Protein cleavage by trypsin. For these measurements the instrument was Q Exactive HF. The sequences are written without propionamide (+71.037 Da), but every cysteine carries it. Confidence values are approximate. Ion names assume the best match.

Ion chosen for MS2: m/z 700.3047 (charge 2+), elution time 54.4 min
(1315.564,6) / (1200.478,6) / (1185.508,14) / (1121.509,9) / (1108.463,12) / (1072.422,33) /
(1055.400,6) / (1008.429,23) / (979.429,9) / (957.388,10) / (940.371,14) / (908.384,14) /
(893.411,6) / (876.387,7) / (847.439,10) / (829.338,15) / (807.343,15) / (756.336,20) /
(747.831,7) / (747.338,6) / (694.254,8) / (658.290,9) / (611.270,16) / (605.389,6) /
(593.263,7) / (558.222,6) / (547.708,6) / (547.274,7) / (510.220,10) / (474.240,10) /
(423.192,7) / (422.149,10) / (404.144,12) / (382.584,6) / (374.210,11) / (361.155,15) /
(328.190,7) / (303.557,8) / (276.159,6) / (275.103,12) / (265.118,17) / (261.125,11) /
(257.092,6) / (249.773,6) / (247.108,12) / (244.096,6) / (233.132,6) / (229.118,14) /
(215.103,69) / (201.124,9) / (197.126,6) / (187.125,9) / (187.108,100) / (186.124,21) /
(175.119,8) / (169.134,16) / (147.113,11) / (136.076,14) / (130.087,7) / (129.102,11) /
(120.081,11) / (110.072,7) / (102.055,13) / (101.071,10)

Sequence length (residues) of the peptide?
Length: 11 residues.

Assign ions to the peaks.
147.113,y1 +K
276.159,y2 +E
423.192,y3 +M(+15.99)
510.220,y4 +S
611.270,y5 +T
829.338,y6 +W(+31.99)
957.388,y7 +Q
1072.422,y8 +D
1185.508,y9 +L
593.263,y9 2+
215.103,b2 +DV
328.190,b3 +L
129.102,y1-H2O
130.087,y1-NH3
547.274,y5-CH4SO
940.371,y7-NH3
1008.429,y8-CH4SO
1055.400,y8-NH3
1121.509,y9-CH4SO
187.108,a2
201.124,int(LD-CO)
229.118,int(LD)
101.071,immonium Q
102.055,immonium E

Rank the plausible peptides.
  DVLDQW(+31.99)TSM(+15.99)EK [high]

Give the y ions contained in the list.
y1, y2, y3, y4, y5, y6, y7, y8 and y9.